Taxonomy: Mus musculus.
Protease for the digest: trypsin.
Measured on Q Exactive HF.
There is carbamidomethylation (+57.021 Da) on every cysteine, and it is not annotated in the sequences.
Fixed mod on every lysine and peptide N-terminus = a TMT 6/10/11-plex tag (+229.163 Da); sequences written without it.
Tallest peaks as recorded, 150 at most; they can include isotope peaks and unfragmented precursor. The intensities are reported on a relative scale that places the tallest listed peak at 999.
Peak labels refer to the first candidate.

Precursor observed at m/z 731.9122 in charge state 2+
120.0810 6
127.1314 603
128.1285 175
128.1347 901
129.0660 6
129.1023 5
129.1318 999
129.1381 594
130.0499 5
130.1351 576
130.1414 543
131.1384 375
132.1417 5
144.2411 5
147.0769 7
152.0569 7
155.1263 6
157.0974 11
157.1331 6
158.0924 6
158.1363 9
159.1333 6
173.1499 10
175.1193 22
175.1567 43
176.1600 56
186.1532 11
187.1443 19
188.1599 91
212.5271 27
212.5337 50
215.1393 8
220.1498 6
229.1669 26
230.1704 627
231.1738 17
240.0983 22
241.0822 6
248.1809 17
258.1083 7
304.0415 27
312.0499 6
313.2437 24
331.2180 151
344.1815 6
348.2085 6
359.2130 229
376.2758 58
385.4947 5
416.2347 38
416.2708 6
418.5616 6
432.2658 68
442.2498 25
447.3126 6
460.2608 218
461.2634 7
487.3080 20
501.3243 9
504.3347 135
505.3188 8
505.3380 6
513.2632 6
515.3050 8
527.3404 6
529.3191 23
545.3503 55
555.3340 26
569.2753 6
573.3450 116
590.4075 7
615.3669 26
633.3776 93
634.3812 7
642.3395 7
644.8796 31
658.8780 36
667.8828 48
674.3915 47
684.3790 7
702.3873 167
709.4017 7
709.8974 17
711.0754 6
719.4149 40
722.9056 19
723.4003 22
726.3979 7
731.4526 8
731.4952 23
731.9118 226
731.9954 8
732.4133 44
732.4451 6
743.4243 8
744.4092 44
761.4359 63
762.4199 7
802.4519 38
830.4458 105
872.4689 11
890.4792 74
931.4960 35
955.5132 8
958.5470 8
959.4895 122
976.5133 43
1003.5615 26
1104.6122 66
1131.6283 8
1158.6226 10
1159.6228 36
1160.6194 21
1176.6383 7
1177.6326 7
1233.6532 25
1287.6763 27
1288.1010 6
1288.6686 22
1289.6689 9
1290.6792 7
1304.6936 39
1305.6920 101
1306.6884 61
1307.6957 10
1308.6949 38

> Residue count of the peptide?
8 amino acid residues.

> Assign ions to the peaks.
y1 147.0769; y2 504.3347; y3 633.3776; y4 761.4359; y5 890.4792; y6 1003.5615; y7 1104.6122; b1 359.2130; b2 460.2608; b3 573.3450; b4 702.3873; b5 830.4458; b6 959.4895; b7^2 658.8780; y1-H2O 129.0660; y2-NH3 487.3080; y3-H2O 615.3669; y4-H2O 743.4243; y4-NH3 744.4092; y5-H2O 872.4689; b2-H2O 442.2498; b3-H2O 555.3340; b4-H2O 684.3790; a1 331.2180; a2 432.2658; a3 545.3503; a4 674.3915; a5 802.4519; a6 931.4960; precursor-H2O^2 722.9056; precursor-NH3^2 723.4003; precursor^2 731.9118; TI-CO internal 187.1443; TI internal 215.1393; EQ-H2O internal 240.0983; EQ internal 258.1083; TIE internal 344.1815; tag ion 230.1704; reporter ion 127.1314; reporter ion 128.1285; reporter ion 128.1347; reporter ion 129.1318; reporter ion 129.1381; reporter ion 130.1351; reporter ion 130.1414; reporter ion 131.1384; reporter ion M+1 132.1417; tag ion M+1 231.1738; b2 M+1 461.2634; y2 M+1 505.3380; y3 M+1 634.3812; precursor^2 M+1 732.4133

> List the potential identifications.
ETIEQEKQ (very strong)

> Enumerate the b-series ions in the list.
b1, b2, b3, b4, b5, b6 and b7.

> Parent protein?
Thymosin beta-4 (Tmsb4x, P20065), residues 39 to 46.